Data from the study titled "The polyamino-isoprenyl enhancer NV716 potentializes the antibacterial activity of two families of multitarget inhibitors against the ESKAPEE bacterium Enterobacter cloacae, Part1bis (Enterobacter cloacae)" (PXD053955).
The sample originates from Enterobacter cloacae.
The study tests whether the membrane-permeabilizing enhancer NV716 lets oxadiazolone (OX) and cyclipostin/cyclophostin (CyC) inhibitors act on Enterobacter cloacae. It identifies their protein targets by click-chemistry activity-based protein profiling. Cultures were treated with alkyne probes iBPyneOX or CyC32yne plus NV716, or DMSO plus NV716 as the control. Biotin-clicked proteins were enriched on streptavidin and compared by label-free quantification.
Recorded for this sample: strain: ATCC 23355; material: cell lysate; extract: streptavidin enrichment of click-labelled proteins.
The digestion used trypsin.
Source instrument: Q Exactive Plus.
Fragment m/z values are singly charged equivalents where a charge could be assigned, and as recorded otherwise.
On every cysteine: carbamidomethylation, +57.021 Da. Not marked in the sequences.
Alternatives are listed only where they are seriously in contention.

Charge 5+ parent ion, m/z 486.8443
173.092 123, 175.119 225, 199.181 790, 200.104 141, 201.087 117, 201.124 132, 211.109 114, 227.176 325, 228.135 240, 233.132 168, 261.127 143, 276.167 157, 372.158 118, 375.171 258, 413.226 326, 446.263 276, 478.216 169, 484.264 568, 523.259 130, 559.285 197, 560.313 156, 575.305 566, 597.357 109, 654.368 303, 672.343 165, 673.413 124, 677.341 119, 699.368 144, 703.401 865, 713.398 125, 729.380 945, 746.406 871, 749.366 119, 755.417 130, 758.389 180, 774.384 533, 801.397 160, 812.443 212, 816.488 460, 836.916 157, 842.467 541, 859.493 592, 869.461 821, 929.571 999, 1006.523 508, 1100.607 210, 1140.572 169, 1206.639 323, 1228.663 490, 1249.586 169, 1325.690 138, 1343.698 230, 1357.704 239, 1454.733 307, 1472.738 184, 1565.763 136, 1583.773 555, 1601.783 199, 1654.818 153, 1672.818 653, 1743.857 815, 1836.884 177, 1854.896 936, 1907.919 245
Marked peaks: {"y1 +R": 175.12, "y2 +T": 276.17, "y3 +H": 413.23, "y4 +A": 484.26, "y6 +GI": 654.37, "y7 +T": 755.42, "y8 +G": 812.44, "y9 +G": 869.46, "y10 +H": 1006.52, "y12 +SL": 1206.64, "y13 +H": 1343.70, "y14 +E": 1472.74, "y15 +E": 1601.78, "y15²⁺": 801.40, "y16 +A": 1672.82, "y16²⁺": 836.92, "y17 +A": 1743.86, "b2 +VQ": 228.14, "b3 +M[Oxidation]": 375.17, "b7": 758.39, "y13-H2O": 1325.69, "y14-H2O": 1454.73, "y15-H2O": 1583.77, "y16-H2O": 1654.82, "y18-NH3": 1854.90, "b2-NH3": 211.11, "int AE-CO": 173.09, "int AQ": 200.10, "int AE": 201.09, "int SL": 201.12, "int M[Oxidation]L-CO": 233.13, "int M[Oxidation]L": 261.13}
Hits:
1. VQM[Oxidation]LAQAAEEHSLHGGTGIAHTR | confident
Formula: C101H164N34O34S
Calculated mass: 2429.1870 Da
Mass error: -0.8 ppm
Explained intensity: 46%
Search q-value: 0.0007
Precursor neutral mass: 2429.185 Da